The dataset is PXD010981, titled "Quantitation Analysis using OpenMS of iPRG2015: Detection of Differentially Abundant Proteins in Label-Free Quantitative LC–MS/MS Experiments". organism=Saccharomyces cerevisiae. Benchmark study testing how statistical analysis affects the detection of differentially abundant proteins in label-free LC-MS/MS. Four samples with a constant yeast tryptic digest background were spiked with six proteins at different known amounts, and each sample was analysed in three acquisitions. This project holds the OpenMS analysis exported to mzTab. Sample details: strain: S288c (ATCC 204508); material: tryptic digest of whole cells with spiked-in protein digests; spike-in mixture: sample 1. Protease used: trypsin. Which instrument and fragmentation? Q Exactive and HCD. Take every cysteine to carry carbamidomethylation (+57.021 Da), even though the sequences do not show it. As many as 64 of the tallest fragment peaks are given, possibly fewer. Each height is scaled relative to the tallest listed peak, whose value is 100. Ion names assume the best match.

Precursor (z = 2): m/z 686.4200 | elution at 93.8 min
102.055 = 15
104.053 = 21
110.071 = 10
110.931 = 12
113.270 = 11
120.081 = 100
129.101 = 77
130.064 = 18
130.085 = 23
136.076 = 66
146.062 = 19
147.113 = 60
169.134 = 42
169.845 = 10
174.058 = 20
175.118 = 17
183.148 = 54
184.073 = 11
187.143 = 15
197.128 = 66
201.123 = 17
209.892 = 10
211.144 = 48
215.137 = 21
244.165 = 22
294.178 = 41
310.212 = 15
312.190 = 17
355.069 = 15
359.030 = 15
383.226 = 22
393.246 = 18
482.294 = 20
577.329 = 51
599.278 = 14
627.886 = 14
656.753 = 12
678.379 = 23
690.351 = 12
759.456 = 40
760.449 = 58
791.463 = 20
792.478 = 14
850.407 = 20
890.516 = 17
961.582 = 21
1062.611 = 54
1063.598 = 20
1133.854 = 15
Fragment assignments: 120.081 imm(F); 129.101 y1-H2O; 130.085 y1-NH3; 147.113 y1; 169.134 a2; 197.128 b2; 294.178 internal PLT-H2O; 310.212 b3; 312.190 internal PLT; 383.226 internal PLTA; 393.246 y3; 482.294 b5; 577.329 y5; 678.379 y6; 791.463 y7; 1062.611 y10
Proposed sequence: VPLTAVLTPSFVK, probability 0.90
Molecular formula: C66H110N14O17; Calculated mass: 1370.8173 Da; Error: +5.9 ppm; Bonds covered: 8 of 12; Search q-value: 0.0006; Source protein: Putative N-terminal acetyltransferase 2 (NAT2, P37293); Observed mass: 1370.825 Da; Residues whose order the peaks leave open: V1-P2, T4-A5, P9-S10, F11-V12